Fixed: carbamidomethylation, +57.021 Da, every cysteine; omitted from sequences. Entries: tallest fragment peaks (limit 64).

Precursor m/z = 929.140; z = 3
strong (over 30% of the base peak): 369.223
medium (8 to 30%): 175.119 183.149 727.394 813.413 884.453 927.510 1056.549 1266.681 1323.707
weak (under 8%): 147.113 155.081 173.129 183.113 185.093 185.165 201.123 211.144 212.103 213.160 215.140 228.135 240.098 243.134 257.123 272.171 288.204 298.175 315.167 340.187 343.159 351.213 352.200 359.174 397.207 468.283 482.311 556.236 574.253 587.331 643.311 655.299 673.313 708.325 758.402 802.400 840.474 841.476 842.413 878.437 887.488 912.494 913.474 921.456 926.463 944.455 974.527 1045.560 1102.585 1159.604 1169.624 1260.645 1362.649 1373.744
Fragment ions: y1 at 175.119 | y2 at 272.171 | y3 at 369.223 | y4 at 482.311 | y6 at 727.394 | y7 at 840.474 | y8 at 927.510 | y9 at 1056.549 | y10 at 1169.624 | y11 at 1266.681 | y12 at 1323.707 | b5 at 574.253 | b6 at 673.313 | b9 at 944.455 | y3-18 at 351.213 | y3-17 at 352.200 | b2-18 at 185.093 | b5-18 at 556.236 | b6-18 at 655.299 | b9-18 at 926.463 | int GP at 155.081 | int SL-28 at 173.129 | int SL-18 at 183.113 | int PI-28 at 183.149 | int SL at 201.123 | int PI at 211.144 | int LE-28 at 215.140 | int IN at 228.135 | int LE at 243.134 | int QQ at 257.123 | int SIN at 315.167 | int PIE at 340.187 | int QDV at 343.159 | int INM at 359.174 | int GPIE at 397.207 | y7 M+1 at 841.476
First choice: TTQQDVASLLEEFGPIESINMIPPR
Assignment confidence: confident, 99%
Modified residues: none; Cleavages seen: 14 of 24; Precursor neutral mass: 2784.398 Da; Residues whose order the peaks leave open: T1-D5, A7-L9, L10-F13, N20-M21

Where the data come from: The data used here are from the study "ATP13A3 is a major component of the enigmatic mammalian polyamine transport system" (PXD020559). Sampled organism(s): Cricetulus griseus. Sample details: strain: CHO cells; material: cells; extract: membrane fraction. Proteins were subjected to digestion with trypsin. Run on Q Exactive HF. Fragment peaks have been charge-reduced to 1+ wherever their charge could be determined.